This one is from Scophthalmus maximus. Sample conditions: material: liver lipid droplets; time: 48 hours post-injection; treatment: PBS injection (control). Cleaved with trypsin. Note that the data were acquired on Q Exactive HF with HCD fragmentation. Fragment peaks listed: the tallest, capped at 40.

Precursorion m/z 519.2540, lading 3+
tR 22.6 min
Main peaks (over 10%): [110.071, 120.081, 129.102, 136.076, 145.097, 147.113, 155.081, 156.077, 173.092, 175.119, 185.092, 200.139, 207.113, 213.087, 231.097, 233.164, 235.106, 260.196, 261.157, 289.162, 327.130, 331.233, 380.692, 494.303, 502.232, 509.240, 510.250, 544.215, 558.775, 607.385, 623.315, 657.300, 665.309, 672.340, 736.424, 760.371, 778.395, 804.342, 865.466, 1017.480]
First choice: DPNIVGAEHYDVAR
Est. probability: 99%
Molecular formula: C67H102N20O23
Bond coverage: 7 of 13
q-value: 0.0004
Labelled peaks: 175.119 [y1]; 623.315 [y5]; 760.371 [y6]; 380.692 [y6++]; 1017.480 [y9]; 509.240 [y9++]; 558.775 [y10++]; 672.340 [y12++]; 213.087 [b2]; 327.130 [b3]; 185.092 [a2]; 110.071 [imm(H)]; 136.076 [imm(Y)]